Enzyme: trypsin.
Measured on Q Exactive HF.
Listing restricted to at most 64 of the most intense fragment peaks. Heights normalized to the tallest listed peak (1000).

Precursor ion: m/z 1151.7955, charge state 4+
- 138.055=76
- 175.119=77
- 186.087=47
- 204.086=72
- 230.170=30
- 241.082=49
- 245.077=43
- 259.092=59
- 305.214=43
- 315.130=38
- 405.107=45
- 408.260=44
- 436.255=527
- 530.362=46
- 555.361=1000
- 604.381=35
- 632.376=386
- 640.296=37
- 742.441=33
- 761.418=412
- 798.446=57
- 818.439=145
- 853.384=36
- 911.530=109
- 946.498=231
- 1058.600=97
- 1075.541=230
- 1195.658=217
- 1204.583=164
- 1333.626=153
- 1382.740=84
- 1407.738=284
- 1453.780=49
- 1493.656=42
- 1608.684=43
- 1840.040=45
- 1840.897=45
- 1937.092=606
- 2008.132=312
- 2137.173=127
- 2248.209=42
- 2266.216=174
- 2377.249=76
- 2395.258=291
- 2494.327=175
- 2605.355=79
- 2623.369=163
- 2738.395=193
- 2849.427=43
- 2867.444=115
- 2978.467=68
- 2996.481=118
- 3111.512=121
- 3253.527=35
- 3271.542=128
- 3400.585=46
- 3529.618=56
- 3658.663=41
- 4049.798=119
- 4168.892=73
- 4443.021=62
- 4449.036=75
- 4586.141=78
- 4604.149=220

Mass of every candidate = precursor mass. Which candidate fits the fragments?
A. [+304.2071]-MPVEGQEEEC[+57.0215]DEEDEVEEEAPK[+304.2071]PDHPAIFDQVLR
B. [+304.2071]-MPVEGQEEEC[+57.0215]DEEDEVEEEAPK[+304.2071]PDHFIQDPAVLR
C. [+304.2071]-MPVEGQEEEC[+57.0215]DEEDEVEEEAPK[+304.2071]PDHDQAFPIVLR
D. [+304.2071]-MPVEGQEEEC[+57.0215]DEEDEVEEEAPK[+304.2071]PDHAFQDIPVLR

Candidate B: [+304.2071]-MPVEGQEEEC[+57.0215]DEEDEVEEEAPK[+304.2071]PDHFIQDPAVLR. Totals of matched b and y ions: 31 for A, 35 for B, 32 for C and 31 for D.

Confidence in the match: 99%
Ion assignments: 555.361 is y5; 1937.092 is y14; 436.255 is b1; 761.418 is b4; 632.376 is b3; 2008.132 is y15; 2395.258 is y18; 1407.738 is y12; 946.498 is b6; 1075.541 is b7; 4604.149 is parent; 1195.658 is y10; 2738.395 is y21; 2494.327 is y19; 2266.216 is y17; 1204.583 is b8; 2623.369 is y20; 1333.626 is b9; 818.439 is b5; 3271.542 is y25; 2137.173 is y16; 3111.512 is y24; 4049.798 is b29; 2996.481 is y23; 2867.444 is y22; 911.530 is y8; 1058.600 is y9; 2605.355 is y20-H2O; 175.119 is y1; 2377.249 is y18-H2O; 4168.892 is y33; 2978.467 is y23-H2O; 259.092 is int EE; 798.446 is y7; 3529.618 is y27; 241.082 is int EE-H2O; 186.087 is int GQ; 3400.585 is y26; 530.362 is int PK[+304.2071]; 1840.040 is y13; 405.107 is int EC[+57.0215]D; 408.260 is a1; 2849.427 is y22-H2O; 305.214 is tag ion; 245.077 is int DE; 1608.684 is b11; 1493.656 is b10; 2248.209 is y17-H2O; 3658.663 is y28; 315.130 is int EGQ; 640.296 is int PVEGQE; 604.381 is a3; 3253.527 is y25-H2O; 742.441 is int PK[+304.2071]PD